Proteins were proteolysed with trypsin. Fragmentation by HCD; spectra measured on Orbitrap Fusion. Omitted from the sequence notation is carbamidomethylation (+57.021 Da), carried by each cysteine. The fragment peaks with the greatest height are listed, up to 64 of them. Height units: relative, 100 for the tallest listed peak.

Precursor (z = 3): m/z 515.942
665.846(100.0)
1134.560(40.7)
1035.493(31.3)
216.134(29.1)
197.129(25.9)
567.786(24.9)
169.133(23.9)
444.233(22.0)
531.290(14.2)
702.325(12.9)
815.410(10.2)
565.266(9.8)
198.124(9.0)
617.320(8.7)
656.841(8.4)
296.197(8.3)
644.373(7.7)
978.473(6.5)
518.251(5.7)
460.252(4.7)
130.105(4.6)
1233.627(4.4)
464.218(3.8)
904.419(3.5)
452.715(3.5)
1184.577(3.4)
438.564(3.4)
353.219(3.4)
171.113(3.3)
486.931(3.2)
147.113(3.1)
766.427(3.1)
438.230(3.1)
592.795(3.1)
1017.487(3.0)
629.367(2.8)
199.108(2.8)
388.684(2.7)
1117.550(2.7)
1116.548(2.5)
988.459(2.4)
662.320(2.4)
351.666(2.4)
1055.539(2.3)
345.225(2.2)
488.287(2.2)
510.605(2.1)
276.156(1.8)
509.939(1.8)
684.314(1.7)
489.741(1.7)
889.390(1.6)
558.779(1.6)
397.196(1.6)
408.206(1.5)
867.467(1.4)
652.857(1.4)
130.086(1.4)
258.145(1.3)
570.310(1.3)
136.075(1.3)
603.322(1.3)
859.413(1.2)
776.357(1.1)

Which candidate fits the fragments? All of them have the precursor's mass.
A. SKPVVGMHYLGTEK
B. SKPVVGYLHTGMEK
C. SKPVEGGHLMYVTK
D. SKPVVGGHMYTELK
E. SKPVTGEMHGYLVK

B, that is, SKPVVGYLHTGMEK.

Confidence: very strong, 99%
Assigned peaks: 665.846 y12++; 1134.560 y10; 1035.493 y9; 216.134 b2; 197.129 PV internal; 567.786 y10++; 169.133 PV-CO internal; 444.233 y12+++; 702.325 y6; 815.410 y7; 565.266 y5; 198.124 b2-H2O; 617.320 y11++; 656.841 y12-H2O++; 296.197 PVV internal; 978.473 y8; 518.251 y9++; 1233.627 y11; 464.218 y4; 353.219 PVVG internal; 486.931 y13+++; 147.113 y1; 1017.487 y9-H2O; 629.367 PVVGYL internal; 199.108 b2-NH3; 1117.550 y10-H2O isotope; 1116.548 y10-H2O; 351.666 y6++; 276.156 y2; 509.939 prec-H2O+++; 684.314 y6-H2O; 489.741 y8++; 558.779 y10-H2O++; 408.206 y7++; 130.086 y1-NH3; 258.145 y2-H2O; 570.310 b11++; 136.075 immonium Y
Another precursor seems to contribute: KLESGM(+15.99)NQLADAVR, 3+, precursor 516.60. Ions: 345.225 y3; 460.252 y4; 531.290 y5; 644.373 y6; 662.320 b6; 776.357 b7; 904.419 b8